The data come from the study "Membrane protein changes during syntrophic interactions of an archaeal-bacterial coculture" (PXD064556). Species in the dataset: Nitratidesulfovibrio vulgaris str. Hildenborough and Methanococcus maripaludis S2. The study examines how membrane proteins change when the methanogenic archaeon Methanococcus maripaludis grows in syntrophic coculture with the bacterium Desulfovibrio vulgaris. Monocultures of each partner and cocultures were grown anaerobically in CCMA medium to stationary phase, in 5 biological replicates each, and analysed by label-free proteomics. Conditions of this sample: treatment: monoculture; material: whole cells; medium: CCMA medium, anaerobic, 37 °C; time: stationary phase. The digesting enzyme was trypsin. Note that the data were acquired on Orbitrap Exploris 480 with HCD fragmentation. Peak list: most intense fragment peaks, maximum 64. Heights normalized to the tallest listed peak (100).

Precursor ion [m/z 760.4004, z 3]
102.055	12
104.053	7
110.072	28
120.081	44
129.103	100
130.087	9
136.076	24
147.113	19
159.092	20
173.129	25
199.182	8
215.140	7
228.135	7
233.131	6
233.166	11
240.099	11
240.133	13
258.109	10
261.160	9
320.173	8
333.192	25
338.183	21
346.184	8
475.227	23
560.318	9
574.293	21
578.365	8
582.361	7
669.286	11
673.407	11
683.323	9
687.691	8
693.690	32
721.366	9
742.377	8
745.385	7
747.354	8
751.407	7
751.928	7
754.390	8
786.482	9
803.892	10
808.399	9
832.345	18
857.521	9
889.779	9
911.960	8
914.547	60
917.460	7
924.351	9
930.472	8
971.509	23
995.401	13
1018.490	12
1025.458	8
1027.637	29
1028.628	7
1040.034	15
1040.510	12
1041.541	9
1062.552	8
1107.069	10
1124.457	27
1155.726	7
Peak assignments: imm E at 102.055 | imm H at 110.072 | y1-H2O at 129.103 | y1-NH3 at 130.087 | imm Y at 136.076 | y1 at 147.113 | imm W at 159.092 | a2 at 173.129 | internal IN at 228.135 | b3-H2O at 320.173 | y2 at 333.192 | b3 at 338.183 | y4 at 560.318 | y10++ at 578.365 | b6 at 669.286 | y5 at 673.407 | b11++ at 683.323 | y17+++ at 693.690 | b13++ at 747.354 | p-H2O+++ at 754.390 | y6 at 786.482 | b14++ at 803.892 | b7 at 832.345 | y7 at 857.521 | y8 at 914.547 | b16++ at 917.460 | y16++ at 971.509 | b8 at 995.401 | y9 at 1027.637 | y17++ at 1040.034 | b9 at 1124.457 | y10 at 1155.726
Best hit: SIHSEDYYEKLGAIINIWK
Confidence: confident
Not ruled out: n/a
Calculated monoisotopic mass: 2278.1634 Da
Precursor error: +7.0 ppm
Bond coverage: 15 of 18
Protein: HEAT repeat protein (MMP1033, Q6LYF8)
Species: Methanococcus maripaludis
Observed mass: 2278.179 Da
Another precursor seems to contribute: EQLPEEVFKDVRFEIPSADSFVEGNR, charge 4, m/z 760.13; its peaks: b2 at 258.109 | y3 at 346.184 | y4 at 475.227 | y5 at 574.293 | y6 at 721.366 | y7 at 808.399